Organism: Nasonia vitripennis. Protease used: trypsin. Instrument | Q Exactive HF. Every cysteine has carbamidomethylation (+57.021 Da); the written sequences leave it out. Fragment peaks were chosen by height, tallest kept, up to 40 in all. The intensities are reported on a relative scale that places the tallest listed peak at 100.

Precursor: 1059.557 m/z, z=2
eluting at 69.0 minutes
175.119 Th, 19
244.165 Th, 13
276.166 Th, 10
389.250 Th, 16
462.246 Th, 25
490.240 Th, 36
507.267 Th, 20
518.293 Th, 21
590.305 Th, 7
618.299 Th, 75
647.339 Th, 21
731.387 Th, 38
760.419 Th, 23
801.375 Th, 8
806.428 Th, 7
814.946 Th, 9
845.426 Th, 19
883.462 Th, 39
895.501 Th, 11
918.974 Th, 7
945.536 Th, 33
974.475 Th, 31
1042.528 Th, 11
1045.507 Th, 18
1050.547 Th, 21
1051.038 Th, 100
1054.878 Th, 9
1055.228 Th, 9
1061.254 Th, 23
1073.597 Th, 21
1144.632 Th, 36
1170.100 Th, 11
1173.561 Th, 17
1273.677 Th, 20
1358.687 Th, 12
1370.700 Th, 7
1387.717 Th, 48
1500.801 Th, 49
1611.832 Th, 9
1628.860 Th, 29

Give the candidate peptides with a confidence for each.
[-17.0265]-QLQHQLNEAQGKIEELTR
Confidence in the match: probable, 90%
Could also be: -

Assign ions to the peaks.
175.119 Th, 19 y1
244.165 Th, 13 n/a
276.166 Th, 10 y2
389.250 Th, 16 y3
462.246 Th, 25 a4
490.240 Th, 36 b4
507.267 Th, 20 internal-LQHQ
518.293 Th, 21 y4
590.305 Th, 7 a5
618.299 Th, 75 b5
647.339 Th, 21 y5
731.387 Th, 38 b6
760.419 Th, 23 y6
801.375 Th, 8 n/a
806.428 Th, 7 y14-NH3 2+
814.946 Th, 9 n/a
845.426 Th, 19 b7
883.462 Th, 39 y15 2+
895.501 Th, 11 n/a
918.974 Th, 7 n/a
945.536 Th, 33 y8
974.475 Th, 31 b8
1042.528 Th, 11 n/a
1045.507 Th, 18 b9
1050.547 Th, 21 precursor-H2O 2+
1051.038 Th, 100 precursor-NH3 2+
1054.878 Th, 9 n/a
1055.228 Th, 9 n/a
1061.254 Th, 23 n/a
1073.597 Th, 21 y9
1144.632 Th, 36 y10
1170.100 Th, 11 n/a
1173.561 Th, 17 b10
1273.677 Th, 20 y11
1358.687 Th, 12 b12
1370.700 Th, 7 y12-NH3
1387.717 Th, 48 y12
1500.801 Th, 49 y13
1611.832 Th, 9 y14-NH3
1628.860 Th, 29 y14

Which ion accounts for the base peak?
The signal at m/z 1051.038 corresponds to precursor-NH3 2+, namely the whole peptide after loss of ammonia.

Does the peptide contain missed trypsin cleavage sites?
1, C-terminal to K12.

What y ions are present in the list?
y1, y2, y3, y4, y5, y6, y8, y9, y10, y11, y12, y13, y14 and y15.